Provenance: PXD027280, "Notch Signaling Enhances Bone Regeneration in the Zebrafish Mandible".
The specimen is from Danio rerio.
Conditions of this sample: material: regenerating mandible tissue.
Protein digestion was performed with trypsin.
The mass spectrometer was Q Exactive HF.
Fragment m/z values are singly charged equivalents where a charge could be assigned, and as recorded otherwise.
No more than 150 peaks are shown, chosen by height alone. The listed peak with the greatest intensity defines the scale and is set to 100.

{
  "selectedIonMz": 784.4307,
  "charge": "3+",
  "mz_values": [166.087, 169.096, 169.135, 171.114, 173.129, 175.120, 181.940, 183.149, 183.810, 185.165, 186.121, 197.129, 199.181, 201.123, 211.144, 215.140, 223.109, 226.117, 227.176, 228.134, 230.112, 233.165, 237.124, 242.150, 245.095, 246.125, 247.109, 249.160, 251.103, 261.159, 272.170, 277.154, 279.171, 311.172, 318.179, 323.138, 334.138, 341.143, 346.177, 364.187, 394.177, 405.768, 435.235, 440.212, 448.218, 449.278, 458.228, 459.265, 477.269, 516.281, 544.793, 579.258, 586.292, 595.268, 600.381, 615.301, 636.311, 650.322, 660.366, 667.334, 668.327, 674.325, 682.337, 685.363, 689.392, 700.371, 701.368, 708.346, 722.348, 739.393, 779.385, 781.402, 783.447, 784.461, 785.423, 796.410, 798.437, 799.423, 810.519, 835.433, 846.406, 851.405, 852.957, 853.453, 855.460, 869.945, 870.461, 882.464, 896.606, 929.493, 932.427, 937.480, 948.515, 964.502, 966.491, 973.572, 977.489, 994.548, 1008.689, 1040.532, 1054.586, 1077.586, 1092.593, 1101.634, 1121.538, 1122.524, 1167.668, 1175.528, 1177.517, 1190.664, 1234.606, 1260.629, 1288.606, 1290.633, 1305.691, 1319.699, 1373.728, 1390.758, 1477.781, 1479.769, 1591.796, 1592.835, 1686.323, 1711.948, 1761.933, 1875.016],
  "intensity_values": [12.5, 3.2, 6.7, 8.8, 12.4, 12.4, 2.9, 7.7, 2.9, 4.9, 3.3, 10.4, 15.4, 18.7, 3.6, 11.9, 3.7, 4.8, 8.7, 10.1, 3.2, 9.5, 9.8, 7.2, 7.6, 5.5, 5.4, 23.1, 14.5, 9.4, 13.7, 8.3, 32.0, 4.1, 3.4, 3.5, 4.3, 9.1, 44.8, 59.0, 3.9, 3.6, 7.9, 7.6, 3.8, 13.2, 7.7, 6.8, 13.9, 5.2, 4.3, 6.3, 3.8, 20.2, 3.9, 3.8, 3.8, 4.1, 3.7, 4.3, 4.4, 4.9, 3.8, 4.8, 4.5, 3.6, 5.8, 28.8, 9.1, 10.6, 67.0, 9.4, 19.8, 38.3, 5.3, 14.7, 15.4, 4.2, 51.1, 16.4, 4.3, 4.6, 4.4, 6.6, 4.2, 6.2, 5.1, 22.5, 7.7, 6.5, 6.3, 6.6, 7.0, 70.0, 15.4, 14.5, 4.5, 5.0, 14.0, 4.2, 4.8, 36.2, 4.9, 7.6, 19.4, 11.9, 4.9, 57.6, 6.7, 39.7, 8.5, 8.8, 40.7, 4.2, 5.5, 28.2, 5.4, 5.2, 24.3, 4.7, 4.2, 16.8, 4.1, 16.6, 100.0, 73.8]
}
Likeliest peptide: ISYLLGLNSAELLK(+57.02)ALC(+57.02)YPR
ID confidence: good
Mods: carbamidomethylation on K14 and carbamidomethylation on C17
Calculated mass: 2350.2719 Da
Species: Danio rerio
Precursor neutral mass: 2350.270 Da
Assigned peaks: {"171.114": "int(LG)", "173.129": "a2", "175.120": "y1", "199.181": "int(LL-CO)", "201.123": "b2", "223.109": "int(SY-CO)", "227.176": "int(LL)", "228.134": "int(LN)", "249.160": "int(YL-CO)", "251.103": "int(SY)", "272.170": "y2", "277.154": "int(YL)", "346.177": "b3-H2O", "364.187": "b3", "435.235": "y3", "449.278": "a4", "459.265": "b4-H2O", "477.269": "b4", "595.268": "y4", "660.366": "y10 2+", "708.346": "y5", "739.393": "y12 2+", "779.385": "y6", "796.410": "y13 2+", "852.957": "y14 2+", "853.453": "y14 2+ iso1", "929.493": "y16-NH3 2+", "964.502": "y7", "994.548": "y17 2+", "1077.586": "y8", "1190.664": "y9", "1319.699": "y10", "1373.728": "y11-NH3", "1390.758": "y11", "1477.781": "y12", "1591.796": "y13", "1761.933": "y15", "1875.016": "y16"}